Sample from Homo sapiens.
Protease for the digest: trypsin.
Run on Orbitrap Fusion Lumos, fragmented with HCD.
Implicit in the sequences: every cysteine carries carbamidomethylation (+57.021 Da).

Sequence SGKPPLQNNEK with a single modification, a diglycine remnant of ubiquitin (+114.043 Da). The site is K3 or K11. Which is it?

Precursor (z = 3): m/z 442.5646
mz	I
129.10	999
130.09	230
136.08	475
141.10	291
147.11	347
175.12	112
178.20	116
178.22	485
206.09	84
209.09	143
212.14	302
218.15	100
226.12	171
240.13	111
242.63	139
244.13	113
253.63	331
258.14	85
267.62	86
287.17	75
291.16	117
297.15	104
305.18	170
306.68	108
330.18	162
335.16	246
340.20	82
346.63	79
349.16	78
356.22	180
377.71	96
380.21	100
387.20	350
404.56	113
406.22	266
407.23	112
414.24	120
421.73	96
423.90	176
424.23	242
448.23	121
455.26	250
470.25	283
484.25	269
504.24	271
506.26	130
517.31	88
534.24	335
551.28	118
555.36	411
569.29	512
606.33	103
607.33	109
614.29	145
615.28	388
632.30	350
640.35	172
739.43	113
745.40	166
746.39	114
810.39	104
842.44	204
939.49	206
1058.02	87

The modified site is K3, giving SGK(+114.04)PPLQNNEK. A fit to y1 at 147.11, b3 at 387.20 and y5 at 632.30 is obtained with K3 and not with K11.

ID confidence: 99%
Peaks accounted for:
129.10 → y1-H2O
130.09 → y1-NH3
147.11 → y1
242.63 → b4++
258.14 → y2-H2O
291.16 → b5++
387.20 → b3
421.73 → y7++
470.25 → y8++
484.25 → b4
504.24 → y4
614.29 → y5-H2O
615.28 → y5-NH3
632.30 → y5
842.44 → y7
939.49 → y8